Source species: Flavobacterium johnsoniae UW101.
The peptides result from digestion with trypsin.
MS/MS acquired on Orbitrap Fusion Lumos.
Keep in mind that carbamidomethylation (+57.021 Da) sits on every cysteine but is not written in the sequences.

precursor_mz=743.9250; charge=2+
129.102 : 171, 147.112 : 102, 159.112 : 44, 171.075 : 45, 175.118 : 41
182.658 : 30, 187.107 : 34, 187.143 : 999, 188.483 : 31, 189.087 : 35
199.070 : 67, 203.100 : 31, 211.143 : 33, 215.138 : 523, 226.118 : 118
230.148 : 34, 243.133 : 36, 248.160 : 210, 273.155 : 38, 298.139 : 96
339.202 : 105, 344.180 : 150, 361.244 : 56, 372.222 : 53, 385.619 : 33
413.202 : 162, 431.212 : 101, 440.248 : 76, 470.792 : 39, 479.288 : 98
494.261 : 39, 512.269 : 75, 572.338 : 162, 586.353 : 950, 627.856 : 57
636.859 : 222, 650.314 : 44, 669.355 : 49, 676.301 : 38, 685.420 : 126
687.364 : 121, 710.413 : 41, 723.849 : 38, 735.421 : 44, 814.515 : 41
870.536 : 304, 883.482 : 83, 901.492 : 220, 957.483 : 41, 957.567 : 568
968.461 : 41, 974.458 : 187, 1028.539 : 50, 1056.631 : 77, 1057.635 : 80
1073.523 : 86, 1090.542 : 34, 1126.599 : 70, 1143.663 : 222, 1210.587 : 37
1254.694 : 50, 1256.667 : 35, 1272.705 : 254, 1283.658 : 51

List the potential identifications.
TIESVSGKVPQITK
Conf.: 99%
Other contenders: none close

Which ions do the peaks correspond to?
{"a2": 187.143, "y5": 586.353, "y9": 957.567, "b2": 215.138, "y8": 870.536, "y12": 1272.705, "y12²⁺": 636.859, "y11": 1143.663, "b9": 901.492, "y2": 248.160, "y1-H2O": 129.102, "y11²⁺": 572.338, "b4-H2O": 413.202, "b3": 344.180, "y6": 685.420, "internal PQ": 226.118, "internal PQI": 339.202, "y1": 147.112, "b4": 431.212, "y9²⁺": 479.288, "b9-H2O": 883.482, "y10 iso1": 1057.635, "y10": 1056.631, "internal PQIT": 440.248, "b5-H2O": 512.269, "b11": 1126.599, "y12-H2O²⁺": 627.856, "y3": 361.244, "internal VSGK": 372.222, "y12-H2O": 1254.694, "internal SV-CO": 159.112, "internal SGK": 273.155, "internal IE": 243.133, "y2-H2O": 230.148, "internal SV": 187.107}

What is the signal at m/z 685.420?
That peak, m/z 685.420, is y6: the last 6 residues (VPQITK), charge 1+.